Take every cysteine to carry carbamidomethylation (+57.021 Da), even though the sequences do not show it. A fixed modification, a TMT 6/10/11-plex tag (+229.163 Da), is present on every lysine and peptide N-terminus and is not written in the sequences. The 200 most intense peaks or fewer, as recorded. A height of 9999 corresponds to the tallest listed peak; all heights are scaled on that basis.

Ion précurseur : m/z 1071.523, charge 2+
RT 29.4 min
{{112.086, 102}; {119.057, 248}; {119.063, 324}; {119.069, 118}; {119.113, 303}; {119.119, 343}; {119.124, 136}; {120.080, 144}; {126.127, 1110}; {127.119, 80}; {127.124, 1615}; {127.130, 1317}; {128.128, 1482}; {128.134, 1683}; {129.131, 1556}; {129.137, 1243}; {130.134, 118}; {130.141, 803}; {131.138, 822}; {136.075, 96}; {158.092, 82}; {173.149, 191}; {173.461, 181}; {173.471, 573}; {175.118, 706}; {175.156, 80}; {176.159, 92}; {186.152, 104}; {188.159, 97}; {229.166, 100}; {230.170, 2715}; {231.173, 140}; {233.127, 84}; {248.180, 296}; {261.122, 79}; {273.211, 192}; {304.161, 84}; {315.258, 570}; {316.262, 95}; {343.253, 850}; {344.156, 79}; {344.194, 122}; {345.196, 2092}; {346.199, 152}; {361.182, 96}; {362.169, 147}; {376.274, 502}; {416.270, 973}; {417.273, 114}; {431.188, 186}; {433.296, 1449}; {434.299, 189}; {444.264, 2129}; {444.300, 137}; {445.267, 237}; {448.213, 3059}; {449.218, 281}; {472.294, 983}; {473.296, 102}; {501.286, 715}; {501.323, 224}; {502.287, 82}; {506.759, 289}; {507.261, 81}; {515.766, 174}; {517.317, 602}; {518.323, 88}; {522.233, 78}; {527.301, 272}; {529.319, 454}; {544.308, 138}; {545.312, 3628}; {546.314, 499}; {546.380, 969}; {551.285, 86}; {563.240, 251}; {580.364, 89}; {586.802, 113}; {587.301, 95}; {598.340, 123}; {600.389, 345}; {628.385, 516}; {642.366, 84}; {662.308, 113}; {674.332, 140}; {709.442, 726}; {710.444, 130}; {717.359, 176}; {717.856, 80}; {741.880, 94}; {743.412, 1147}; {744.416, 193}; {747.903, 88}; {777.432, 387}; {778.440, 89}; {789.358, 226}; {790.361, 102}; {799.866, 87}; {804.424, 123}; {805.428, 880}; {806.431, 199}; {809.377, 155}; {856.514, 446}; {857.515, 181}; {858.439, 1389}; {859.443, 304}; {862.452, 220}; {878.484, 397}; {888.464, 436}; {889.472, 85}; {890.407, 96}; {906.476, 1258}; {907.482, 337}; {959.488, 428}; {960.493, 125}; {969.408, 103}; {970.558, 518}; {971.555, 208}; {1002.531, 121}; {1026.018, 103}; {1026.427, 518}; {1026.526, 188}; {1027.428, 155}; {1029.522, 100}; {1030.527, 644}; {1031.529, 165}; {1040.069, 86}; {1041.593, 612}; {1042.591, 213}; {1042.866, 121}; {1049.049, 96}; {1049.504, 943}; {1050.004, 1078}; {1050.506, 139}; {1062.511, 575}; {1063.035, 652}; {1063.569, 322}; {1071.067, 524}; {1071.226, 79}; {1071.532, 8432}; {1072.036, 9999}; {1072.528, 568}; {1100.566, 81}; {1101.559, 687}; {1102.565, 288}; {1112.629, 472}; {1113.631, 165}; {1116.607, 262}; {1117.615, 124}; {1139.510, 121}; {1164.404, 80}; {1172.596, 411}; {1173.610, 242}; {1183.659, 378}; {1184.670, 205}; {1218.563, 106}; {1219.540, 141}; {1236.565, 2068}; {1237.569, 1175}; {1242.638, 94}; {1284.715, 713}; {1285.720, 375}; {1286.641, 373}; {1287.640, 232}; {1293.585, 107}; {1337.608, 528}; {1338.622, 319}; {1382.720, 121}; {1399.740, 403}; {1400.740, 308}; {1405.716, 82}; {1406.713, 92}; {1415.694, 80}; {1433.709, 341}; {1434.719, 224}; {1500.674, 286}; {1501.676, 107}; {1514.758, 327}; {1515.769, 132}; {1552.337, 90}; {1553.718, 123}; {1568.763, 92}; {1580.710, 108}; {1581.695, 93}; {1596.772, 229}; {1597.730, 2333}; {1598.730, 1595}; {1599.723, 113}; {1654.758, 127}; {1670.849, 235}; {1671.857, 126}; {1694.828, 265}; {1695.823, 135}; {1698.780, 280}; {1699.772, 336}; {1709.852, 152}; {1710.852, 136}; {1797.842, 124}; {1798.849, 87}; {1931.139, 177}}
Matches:
1. DVTPYTPLGCFVDSGER [99%]
Monoisotopic mass: 2141.0302 Da
Bond coverage: 16 of 16
From protein: WSC domain-containing protein (CTHT_0040230, G0S8T1)
Location: 34-50
Organism: Chaetomium thermophilum
Neutral mass: 2141.031 Da
Residues whose order the peaks leave open: none
Peak labels: y1+ 175.12, y2+ 304.16, y3+ 361.18, y4+ 448.21, y5+ 563.24, y6+ 662.31, y7+ 809.38, y8+ 969.41, y9+ 1026.43, y10+ 1139.51, y11+ 1236.57, y12+ 1337.61, y13+ 1500.67, y14+ 1597.73, y15+ 1698.78, y16+ 1797.84, b1+ 345.20, b2+ 444.26, b3+ 545.31, b4+ 642.37, b5+ 805.43, b6+ 906.48, b8+ 1116.61, b13+ 1694.83, y1-NH3+ 158.09, y3-NH3+ 344.16, y4-NH3+ 431.19, y11-H2O+ 1218.56, y11-NH3+ 1219.54, y14-NH3+ 1580.71, b3-H2O+ 527.30, b6-H2O+ 888.46, a2+ 416.27, a3+ 517.32, a5+ 777.43, a6+ 878.48, prec-H2O++ 1062.51, internal PY-CO 233.13, internal PY 261.12, internal TPY 362.17, internal PLGCFV 674.33, Imm-R-NH3 112.09, Imm-F 120.08, Imm-Y 136.08, intact tag 230.17, tag reporter 126.13, tag reporter 127.12, tag reporter 127.12, tag reporter 127.13, tag reporter 128.13, tag reporter 128.13, tag reporter 129.13, tag reporter 129.14, tag reporter 130.13, tag reporter 130.14, tag reporter 131.14, intact tag M+1 231.17, b1+ M+1 346.20, a2+ M+1 417.27, b2+ M+1 445.27, y4+ M+1 449.22, a3+ M+1 518.32, b3+ M+1 546.31, a5+ M+1 778.44, b5+ M+1 806.43, b6-H2O+ M+1 889.47, b6+ M+1 907.48, y9+ M+1 1027.43, b8+ M+1 1117.62, y11+ M+1 1237.57, y12+ M+1 1338.62, y13+ M+1 1501.68, y14+ M+1 1598.73, y14+ M+2 1599.72, b13+ M+1 1695.82, y15+ M+1 1699.77, y16+ M+1 1798.85
Likely co-fragmented peptide: IEGVDDTAAANFYLGK/2 at m/z 1071.58, with y1+ 376.27, y2+ 433.30, b2+ 472.29, b3+ 529.32, y3+ 546.38, b4+ 628.39, y4+ 709.44, b5+ 743.41, y5+ 856.51, b6+ 858.44, b7+ 959.49, y6+ 970.56, b8+ 1030.53, y7+ 1041.59, b9+ 1101.56, y8+ 1112.63, b10+ 1172.60, y9+ 1183.66, y10+ 1284.72, b11+ 1286.64, y11+ 1399.74, b12+ 1433.71, y12+ 1514.76, b13+ 1596.77, y14+ 1670.85, b14+ 1709.85

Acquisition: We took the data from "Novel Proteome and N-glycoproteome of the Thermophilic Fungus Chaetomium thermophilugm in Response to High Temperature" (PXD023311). Source species: Thermochaetoides thermophila. Sample details: strain: CGMCC 3.17990; material: mycelium; medium: CCM medium; time: 3 days growth; temperature: 30, 50 and 55 °C mixed in one TMT set; fraction: 17. Protease used: trypsin. Peptides were fragmented with HCD and the spectra were recorded on Q Exactive Plus.